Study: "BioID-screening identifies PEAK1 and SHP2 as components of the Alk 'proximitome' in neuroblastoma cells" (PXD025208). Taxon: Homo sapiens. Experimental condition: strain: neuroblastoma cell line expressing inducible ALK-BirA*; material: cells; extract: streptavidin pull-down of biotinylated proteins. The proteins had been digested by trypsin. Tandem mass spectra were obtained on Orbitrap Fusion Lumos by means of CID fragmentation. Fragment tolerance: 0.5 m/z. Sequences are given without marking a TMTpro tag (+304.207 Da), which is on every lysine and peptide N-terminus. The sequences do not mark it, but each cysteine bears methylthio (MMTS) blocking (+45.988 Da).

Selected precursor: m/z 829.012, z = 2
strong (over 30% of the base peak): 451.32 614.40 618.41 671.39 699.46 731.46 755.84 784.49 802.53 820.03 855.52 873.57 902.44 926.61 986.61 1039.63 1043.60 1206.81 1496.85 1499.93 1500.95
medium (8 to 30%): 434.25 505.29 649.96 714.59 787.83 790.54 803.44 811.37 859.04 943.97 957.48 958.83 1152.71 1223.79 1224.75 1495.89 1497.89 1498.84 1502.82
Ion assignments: 451.32 -> y1 +K; 614.40 -> y2 +Y; 671.39 -> y3 +G; 784.49 -> y4 +L; 855.52 -> y5 +A; 926.61 -> y6 +A; 1039.63 -> y7 +L; 1152.71 -> y8 +L; 1223.79 -> y9 +A; 434.25 -> b1 +E; 505.29 -> b2 +A; 618.41 -> b3 +L; 731.46 -> b4 +L; 802.53 -> b5 +A; 873.57 -> b6 +A; 986.61 -> b7 +L; 1043.60 -> b8 +G; 1206.81 -> b9 +Y; 820.03 -> prec-H2O 2+; 803.44 -> b5 13C; 1224.75 -> y9 13C
Leading candidate: EALLAALGYK
Estimated confidence: almost certain, 99%
Mods: only the fixed ones; Chemical formula: C65[13C]14H131N13[15N]4O20; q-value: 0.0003; Source protein: Multiple myeloma tumor-associated protein 2 (MMTAG2, Q9BU76); Species: Homo sapiens